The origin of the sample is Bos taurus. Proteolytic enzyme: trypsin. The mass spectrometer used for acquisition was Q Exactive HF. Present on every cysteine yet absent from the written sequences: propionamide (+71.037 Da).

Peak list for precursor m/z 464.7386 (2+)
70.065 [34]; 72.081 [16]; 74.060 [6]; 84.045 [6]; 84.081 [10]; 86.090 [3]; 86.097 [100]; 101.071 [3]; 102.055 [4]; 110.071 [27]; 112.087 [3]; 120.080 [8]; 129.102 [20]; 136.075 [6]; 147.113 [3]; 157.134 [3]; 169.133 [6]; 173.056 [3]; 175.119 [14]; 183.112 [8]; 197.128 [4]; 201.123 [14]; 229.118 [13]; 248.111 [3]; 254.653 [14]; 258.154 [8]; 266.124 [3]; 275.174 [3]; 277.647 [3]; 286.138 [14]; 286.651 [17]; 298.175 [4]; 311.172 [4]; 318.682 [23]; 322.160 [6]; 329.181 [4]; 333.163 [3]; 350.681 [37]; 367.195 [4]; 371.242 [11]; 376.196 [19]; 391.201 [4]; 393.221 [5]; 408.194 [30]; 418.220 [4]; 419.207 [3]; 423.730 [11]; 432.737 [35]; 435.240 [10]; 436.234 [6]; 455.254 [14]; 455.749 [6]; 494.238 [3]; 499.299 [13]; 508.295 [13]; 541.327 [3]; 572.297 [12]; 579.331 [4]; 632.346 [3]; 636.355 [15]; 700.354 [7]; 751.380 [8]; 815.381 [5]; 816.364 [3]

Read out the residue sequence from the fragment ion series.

A precursor at m/z 464.7386 with charge 2+ means a neutral mass of 927.463 Da.

y ions in order from the C-terminus, measured from water plus a proton (19.018):
y1 175.119: +156.101 = R
y3 435.240: +260.121 = tentatively L/I + M(+15.99), or P + Y, order unknown
y4 572.297: +137.057 = H
y ion 700.354: +128.057 = tentatively Q, or A + G, order unknown
y ion 815.381: +115.027 = D
What remains between the final y ion and the whole peptide (MH+)? 113.09 = L/I

b-ion ladder, read starting at the N-terminus, from a single proton (1.007):
b2 229.118: +228.111 = tentatively D + L/I, or E + V, or M + P, order unknown
b3 286.138: +57.020 = G
b5 494.238: +208.100 = tentatively A + H, order unknown
The whole peptide (MH+ - H2O) lies 416.22 above the last b ion, matching residues left unassigned

Given the precursor mass, the b ion at 286.138 and the y ion at 572.297 break bonds that are 71.04 apart: A

Combined: LDGAH(260.121 Da)R. These steps give only the mass of each gap. Read L as L or I.

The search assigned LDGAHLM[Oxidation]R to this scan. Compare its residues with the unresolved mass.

Gap 260.121 -> LM[Oxidation] (260.119)
Calculated mass 927.460 Da; observed 927.463 Da.

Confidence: confident, 99%
What each peak is: 86.097 is immonium L/I, 350.681 is y6^2, 432.737 is p-CH4SO^2, 408.194 is y7^2, 110.071 is immonium H, 318.682 is y6-CH4SO^2, 376.196 is y7-CH4SO^2, 286.651 is y4^2, 636.355 is y6-CH4SO, 175.119 is y1, 201.123 is a2, 286.138 is b3, 254.653 is y4-CH4SO^2, 229.118 is b2, 508.295 is y4-CH4SO, 572.297 is y4, 371.242 is y3-CH4SO, 435.240 is y3, 258.154 is y2-CH4SO, 751.380 is y7-CH4SO, 700.354 is y6, 815.381 is y7, 494.238 is b5, 266.124 is int GAH, 112.087 is immonium R-NH3, 173.056 is int DG